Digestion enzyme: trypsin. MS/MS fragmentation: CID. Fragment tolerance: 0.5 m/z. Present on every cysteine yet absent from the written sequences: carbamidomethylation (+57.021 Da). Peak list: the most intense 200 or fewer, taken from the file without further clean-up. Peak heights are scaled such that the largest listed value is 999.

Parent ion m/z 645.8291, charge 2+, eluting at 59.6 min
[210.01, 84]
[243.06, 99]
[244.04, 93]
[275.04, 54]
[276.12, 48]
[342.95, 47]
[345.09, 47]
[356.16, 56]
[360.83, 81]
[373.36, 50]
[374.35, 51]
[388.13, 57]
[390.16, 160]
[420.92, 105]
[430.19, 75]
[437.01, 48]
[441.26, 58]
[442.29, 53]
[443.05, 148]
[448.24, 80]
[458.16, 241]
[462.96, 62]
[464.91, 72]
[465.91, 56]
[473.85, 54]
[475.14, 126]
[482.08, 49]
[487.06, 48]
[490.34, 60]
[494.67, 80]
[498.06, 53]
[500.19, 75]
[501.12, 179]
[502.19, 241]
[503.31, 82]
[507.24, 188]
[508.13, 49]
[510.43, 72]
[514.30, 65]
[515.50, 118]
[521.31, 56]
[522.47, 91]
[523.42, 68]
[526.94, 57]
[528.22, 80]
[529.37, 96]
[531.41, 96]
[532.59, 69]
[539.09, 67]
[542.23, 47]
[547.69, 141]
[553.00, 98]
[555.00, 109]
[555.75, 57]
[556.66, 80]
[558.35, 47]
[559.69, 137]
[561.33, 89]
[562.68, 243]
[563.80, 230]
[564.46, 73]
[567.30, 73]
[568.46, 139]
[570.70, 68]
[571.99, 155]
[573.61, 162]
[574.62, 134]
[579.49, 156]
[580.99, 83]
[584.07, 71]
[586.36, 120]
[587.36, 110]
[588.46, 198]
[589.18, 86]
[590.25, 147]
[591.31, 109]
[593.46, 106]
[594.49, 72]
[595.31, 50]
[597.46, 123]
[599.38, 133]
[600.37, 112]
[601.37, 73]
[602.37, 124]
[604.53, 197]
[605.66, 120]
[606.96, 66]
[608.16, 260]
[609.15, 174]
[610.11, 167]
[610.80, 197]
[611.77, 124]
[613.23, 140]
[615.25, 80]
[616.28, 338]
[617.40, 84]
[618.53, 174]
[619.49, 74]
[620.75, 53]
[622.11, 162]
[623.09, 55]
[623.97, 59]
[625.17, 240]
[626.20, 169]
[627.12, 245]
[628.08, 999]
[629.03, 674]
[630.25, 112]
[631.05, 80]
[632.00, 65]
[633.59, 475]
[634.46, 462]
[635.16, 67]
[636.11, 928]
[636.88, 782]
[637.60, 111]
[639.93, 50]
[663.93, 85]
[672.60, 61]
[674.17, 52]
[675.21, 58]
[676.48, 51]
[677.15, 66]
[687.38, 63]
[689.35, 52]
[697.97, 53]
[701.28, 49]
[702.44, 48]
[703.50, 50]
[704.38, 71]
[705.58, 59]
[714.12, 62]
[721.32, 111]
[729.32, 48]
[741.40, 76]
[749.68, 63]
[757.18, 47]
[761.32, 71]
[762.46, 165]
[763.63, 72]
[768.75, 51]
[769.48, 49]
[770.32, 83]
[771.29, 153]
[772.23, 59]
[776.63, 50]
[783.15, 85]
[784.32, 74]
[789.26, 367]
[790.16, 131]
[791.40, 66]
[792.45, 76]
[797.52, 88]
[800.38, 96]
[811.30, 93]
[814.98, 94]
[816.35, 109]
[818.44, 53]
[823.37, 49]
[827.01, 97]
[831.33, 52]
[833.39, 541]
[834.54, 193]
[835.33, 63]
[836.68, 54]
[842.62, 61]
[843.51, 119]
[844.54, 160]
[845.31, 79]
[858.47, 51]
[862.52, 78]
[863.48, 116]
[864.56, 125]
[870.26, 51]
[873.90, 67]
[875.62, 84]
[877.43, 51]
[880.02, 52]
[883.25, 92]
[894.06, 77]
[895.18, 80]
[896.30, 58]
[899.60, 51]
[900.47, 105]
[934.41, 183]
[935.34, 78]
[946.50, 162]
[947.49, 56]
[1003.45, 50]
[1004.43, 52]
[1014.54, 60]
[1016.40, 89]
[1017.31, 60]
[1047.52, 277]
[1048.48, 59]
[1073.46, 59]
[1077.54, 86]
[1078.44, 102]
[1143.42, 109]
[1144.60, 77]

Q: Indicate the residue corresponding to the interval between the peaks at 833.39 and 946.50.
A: It works out to 113.11, which fits leucine or isoleucine (L/I) (residue mass 113.08).

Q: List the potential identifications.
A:
1. GGVMLWGDSIGAK (high)

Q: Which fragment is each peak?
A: 345.09 is b4, 458.16 is b5, 475.14 is y5, 590.25 is y6, 701.28 is b7, 816.35 is b8, 833.39 is y8, 834.54 is y8 isotope, 946.50 is y9, 947.49 is y9 isotope, 1016.40 is b10, 1017.31 is b10 isotope, 1073.46 is b11, 1077.54 is y10

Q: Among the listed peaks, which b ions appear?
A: b4, b5, b7, b8, b10 and b11.